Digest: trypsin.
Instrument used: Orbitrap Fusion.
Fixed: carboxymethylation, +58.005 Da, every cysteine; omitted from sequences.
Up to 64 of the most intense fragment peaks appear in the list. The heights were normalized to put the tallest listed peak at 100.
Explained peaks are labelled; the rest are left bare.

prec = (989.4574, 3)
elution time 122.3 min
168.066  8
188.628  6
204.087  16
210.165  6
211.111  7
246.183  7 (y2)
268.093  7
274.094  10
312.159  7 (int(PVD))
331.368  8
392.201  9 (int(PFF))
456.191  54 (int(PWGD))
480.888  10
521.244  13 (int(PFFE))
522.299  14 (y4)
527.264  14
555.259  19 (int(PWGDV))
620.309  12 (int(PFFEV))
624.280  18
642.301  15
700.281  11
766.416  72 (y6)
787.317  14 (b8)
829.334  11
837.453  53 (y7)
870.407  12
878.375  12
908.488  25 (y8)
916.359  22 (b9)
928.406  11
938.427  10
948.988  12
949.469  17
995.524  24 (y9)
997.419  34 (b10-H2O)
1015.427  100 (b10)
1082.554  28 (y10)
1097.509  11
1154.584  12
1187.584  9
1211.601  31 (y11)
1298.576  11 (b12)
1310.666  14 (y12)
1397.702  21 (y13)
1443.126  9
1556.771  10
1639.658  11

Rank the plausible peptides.
SPVDESGDEVPWGDVSVESSAAPFFEVK [very strong]

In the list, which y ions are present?
y2, y4, y6, y7, y8, y9, y10, y11, y12 and y13.

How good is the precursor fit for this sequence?
The deviation from the calculated m/z of 989.4575 is -0.1 ppm.

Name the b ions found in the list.
b8, b9, b10 and b12.